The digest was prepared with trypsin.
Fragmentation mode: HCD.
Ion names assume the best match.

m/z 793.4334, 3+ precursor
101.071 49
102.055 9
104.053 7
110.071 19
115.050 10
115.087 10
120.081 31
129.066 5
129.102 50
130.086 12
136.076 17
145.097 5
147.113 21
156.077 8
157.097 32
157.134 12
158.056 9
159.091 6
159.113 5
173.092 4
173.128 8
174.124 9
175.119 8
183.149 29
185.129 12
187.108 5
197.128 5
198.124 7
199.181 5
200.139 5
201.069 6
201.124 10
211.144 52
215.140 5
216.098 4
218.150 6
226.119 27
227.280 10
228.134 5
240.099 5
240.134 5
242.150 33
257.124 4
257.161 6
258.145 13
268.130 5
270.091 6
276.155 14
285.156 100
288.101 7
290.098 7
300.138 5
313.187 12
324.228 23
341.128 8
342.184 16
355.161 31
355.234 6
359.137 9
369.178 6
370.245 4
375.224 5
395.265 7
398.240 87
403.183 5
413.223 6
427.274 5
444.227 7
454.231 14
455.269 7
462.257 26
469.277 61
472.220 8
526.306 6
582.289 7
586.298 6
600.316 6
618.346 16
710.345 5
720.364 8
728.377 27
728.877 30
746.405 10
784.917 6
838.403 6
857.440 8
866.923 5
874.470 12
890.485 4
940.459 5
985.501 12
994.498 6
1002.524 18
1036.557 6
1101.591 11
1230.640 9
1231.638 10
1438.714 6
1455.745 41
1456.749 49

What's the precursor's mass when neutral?
2377.278 Da. Working: subtract the proton mass 1.00728 from the m/z, then multiply by 3.

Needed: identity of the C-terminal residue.
Lysine, written K.

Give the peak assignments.
147.113 -> y1; 276.155 -> y2; 375.224 -> y3; 462.257 -> y4; 618.346 -> y6; 746.405 -> y7; 874.470 -> y8; 1002.524 -> y9; 1101.591 -> y10; 1230.640 -> y11; 1455.745 -> y13; 728.377 -> y13++; 784.917 -> y14++; 157.097 -> b1; 285.156 -> b2; 398.240 -> b3; 469.277 -> b4; 600.316 -> b5; 130.086 -> y1-NH3; 258.145 -> y2-H2O; 857.440 -> y8-NH3; 985.501 -> y9-NH3; 1438.714 -> y13-NH3; 268.130 -> b2-NH3; 129.102 -> a1; 257.161 -> a2; 370.245 -> a3; 157.134 -> internal LA-CO; 159.113 -> internal VS-CO; 183.149 -> internal PL-CO; 185.129 -> internal LA; 187.108 -> internal VS; 198.124 -> internal PQ-CO; 200.139 -> internal VQ-CO; 211.144 -> internal PL; 226.119 -> internal PQ; 228.134 -> internal VQ; 242.150 -> internal QL; 257.124 -> internal QQ; 300.138 -> internal AMP; 313.187 -> internal QLA; 324.228 -> internal PLL; 342.184 -> internal MPL; 355.161 -> internal PQE; 413.223 -> internal LAMP; 444.227 -> internal QLAM; 454.231 -> internal PQEV; 455.269 -> internal MPLL; 582.289 -> internal PQEVQ; 710.345 -> internal PQEVQQ; 101.071 -> immonium Q; 102.055 -> immonium E; 104.053 -> immonium M; 728.877 -> y13++ 13C; 1231.638 -> y11 13C; 1456.749 -> y13 13C

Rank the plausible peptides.
(carb)-LQLAMPLLPQEVQQQGVSVEK
Match probability: 90%

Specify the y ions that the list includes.
y1, y2, y3, y4, y6, y7, y8, y9, y10, y11, y13 and y14.

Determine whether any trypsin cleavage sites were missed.
None were missed.

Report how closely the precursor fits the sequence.
Error in ppm: +4.6 (calculated m/z 793.4298).